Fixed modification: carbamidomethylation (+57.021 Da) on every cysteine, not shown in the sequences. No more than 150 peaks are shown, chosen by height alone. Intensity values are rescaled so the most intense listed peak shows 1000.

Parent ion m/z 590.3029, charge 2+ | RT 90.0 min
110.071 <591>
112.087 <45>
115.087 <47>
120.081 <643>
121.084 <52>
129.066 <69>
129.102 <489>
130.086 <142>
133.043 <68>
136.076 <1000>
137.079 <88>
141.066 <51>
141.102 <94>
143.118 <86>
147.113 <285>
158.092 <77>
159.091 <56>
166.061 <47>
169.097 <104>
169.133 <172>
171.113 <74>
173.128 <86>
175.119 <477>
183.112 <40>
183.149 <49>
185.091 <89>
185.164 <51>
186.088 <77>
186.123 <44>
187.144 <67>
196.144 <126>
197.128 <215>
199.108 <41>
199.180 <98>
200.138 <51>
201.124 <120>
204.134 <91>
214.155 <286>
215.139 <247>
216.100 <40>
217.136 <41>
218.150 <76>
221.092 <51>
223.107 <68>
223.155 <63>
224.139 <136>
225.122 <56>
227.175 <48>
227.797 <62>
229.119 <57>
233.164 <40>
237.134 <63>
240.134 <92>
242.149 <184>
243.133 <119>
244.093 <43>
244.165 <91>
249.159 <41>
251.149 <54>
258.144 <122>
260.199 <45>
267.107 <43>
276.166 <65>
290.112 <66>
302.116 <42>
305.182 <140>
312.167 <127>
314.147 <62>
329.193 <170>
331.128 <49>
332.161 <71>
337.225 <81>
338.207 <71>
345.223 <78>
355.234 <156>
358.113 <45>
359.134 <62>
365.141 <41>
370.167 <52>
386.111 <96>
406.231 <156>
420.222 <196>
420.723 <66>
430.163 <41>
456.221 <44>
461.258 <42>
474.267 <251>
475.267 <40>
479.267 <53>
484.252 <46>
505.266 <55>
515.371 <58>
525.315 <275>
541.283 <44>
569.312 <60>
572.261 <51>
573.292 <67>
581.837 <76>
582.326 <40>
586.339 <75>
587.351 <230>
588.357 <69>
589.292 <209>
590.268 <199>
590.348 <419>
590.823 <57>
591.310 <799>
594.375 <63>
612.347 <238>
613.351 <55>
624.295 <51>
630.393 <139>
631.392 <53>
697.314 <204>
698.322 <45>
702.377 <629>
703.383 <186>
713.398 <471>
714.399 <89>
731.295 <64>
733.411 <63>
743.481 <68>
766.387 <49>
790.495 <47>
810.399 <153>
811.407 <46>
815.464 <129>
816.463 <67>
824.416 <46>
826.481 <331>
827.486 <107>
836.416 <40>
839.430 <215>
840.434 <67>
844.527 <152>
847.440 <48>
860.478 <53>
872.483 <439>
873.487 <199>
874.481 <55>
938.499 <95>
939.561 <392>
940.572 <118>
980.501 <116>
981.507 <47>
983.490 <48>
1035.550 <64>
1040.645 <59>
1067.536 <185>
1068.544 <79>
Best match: GSYGLDLEAVR
Reliability: high, 99%
Modified residues: none | Chemical formula: C51H82N14O18 | Bond coverage: 8 of 10 | Residues whose order the peaks leave open: G1-S2, A9-V10
Peak annotations:
- Imm-R-NH3, 112.087
- Imm-Y, 136.076
- Imm-Y isotope, 137.079
- y1-NH3, 158.092
- y1, 175.119
- b3-H2O, 290.112
- y3, 345.223
- b4, 365.141
- y4, 474.267
- y4 isotope, 475.267
- y5, 587.351
- y5 isotope, 588.357
- y6, 702.377
- y6 isotope, 703.383
- y7, 815.464
- y7 isotope, 816.463
- y8, 872.483
- y8 isotope, 873.487
- y9, 1035.550
Apparently also in the isolation window: QLLLTSPVPGR (2+, m/z 590.86): b2 242.149, y3 329.193, b3 355.234, y5 525.315, y6 612.347, y7 713.398, y8 826.481, y9 939.561

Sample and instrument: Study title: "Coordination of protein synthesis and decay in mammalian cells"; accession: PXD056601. Material from Mus musculus was analysed. Protein cleavage by trypsin. Instrument: Orbitrap Exploris 480 (fragmentation by HCD).